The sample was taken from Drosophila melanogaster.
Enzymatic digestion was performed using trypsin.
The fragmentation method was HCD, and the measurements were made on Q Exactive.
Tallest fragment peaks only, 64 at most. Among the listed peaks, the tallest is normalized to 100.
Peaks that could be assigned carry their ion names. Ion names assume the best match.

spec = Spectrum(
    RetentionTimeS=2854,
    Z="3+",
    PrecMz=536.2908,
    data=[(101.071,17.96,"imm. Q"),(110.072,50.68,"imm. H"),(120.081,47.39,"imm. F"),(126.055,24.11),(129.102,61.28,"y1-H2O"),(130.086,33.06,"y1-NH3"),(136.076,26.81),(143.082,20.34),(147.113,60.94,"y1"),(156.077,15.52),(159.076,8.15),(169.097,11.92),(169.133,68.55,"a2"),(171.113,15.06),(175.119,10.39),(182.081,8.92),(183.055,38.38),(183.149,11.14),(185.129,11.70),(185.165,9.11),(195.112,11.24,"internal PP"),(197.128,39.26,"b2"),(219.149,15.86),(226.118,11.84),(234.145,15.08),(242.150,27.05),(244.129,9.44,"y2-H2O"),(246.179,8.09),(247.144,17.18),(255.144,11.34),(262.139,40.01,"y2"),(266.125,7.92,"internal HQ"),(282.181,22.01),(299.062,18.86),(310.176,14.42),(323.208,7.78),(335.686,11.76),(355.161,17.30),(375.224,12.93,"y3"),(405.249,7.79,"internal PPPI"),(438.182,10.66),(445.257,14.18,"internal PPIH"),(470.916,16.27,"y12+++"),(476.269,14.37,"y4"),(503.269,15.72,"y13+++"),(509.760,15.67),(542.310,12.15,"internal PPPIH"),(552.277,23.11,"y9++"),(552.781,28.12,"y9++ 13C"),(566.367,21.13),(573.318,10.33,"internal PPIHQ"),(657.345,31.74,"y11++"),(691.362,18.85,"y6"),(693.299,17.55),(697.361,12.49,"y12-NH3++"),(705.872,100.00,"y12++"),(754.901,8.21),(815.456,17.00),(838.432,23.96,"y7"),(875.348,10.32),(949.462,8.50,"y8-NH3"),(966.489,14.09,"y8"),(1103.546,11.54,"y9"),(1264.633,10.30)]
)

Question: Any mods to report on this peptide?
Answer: None to report.

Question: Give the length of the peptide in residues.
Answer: Peptide length = 14 residues.

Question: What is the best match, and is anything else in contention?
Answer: VPPPIHQFSQTLDK
Estimated probability: 0.99